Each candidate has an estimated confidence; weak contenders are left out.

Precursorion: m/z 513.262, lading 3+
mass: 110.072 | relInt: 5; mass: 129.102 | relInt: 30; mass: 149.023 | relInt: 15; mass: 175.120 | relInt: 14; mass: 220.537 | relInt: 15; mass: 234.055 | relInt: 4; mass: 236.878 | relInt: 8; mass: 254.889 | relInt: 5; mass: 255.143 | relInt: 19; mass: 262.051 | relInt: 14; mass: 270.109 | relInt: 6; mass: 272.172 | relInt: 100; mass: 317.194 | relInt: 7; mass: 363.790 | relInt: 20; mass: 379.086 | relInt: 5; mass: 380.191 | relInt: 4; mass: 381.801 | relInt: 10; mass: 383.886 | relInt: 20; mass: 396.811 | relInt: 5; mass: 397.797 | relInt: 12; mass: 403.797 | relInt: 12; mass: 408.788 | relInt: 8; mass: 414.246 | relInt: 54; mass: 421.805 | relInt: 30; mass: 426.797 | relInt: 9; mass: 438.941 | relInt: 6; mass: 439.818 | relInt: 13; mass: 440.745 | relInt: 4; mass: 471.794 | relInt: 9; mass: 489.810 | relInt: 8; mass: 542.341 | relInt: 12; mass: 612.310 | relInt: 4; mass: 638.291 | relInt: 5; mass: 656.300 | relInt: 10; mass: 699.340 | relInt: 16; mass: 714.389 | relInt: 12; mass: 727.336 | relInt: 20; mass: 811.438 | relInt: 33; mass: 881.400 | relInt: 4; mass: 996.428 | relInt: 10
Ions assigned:
| m/z | ion |
|---|---|
| 175.120 | y1 +R |
| 317.194 | y3 +AA |
| 414.246 | y4 +P |
| 542.341 | y5 +K |
| 714.389 | y7 +GD |
| 811.438 | y8 +P |
| 656.300 | b6 |
| 727.336 | b7 +A |
| 881.400 | b9 +PG |
| 996.428 | b10 +D |
| 638.291 | b6-18 |
| 699.340 | a7 |
| 270.109 | int. PGD |
Best match: DERPASAPGDKPAAR
ID confidence: 0.99
Close rivals: none
Share of listed intensity explained: 34%
Backbone bonds with an ion: 8 of 14
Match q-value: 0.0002
Precursor neutral mass: 1536.764 Da

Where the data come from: The digestion used trypsin. The instrument used was Orbitrap Fusion. The software merged each recognised isotope cluster into one peak at charge 1.